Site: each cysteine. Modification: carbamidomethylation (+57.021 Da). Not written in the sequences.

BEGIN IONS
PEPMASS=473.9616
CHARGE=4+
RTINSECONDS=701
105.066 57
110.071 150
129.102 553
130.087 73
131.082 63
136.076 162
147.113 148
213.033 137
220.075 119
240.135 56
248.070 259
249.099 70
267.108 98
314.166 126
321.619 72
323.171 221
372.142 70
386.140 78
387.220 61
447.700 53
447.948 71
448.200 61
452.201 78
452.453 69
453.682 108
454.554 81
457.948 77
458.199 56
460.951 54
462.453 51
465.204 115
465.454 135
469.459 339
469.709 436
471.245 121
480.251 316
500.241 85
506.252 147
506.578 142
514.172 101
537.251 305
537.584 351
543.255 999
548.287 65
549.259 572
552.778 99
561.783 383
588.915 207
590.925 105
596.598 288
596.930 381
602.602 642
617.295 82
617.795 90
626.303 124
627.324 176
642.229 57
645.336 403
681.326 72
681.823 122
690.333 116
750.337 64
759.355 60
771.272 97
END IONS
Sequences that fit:
  SCEHQEYGEKPYTHK (secure)
Modified residues: only the fixed ones
Theoretical neutral mass: 1891.8159 Da
Mass error: +0.7 ppm
Explained intensity: 61%
Backbone bonds with an ion: 10 of 14
Neutral mass: 1891.817 Da
Residues the ladder does not order: E3-H4, G8-E9, Y12-H14
Matched peaks: 602.602 y14+++ | 549.259 y13+++ | 129.102 y1-H2O | 469.709 precursor-NH3++++ | 645.336 y5 | 561.783 y9++ | 469.459 precursor-H2O++++ | 480.251 y8++ | 248.070 b2 | 323.171 y5++ | 627.324 y5-H2O | 136.076 immonium Y | 110.071 immonium H | 147.113 y1 | 314.166 y5-H2O++ | 626.303 y10++ | 681.823 y11-NH3++ | 471.245 y8-H2O++ | 220.075 a2 | 690.333 y11++ | 514.172 b4 | 552.778 y9-H2O++ | 267.108 internal-EH | 771.272 b6 | 617.795 y10-NH3++ | 617.295 y10-H2O++ | 386.140 b6++ | 452.201 y14++++ | 130.087 y1-NH3 | 681.326 y11-H2O++ | 321.619 b5++ | 249.099 internal-EH-H2O | 452.453 y14++++ 13C | 548.287 y4 | 387.220 y6++ | 642.229 b5

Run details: Sample conditions: run type: standard. Fragmented using HCD. Material: synthetic peptides.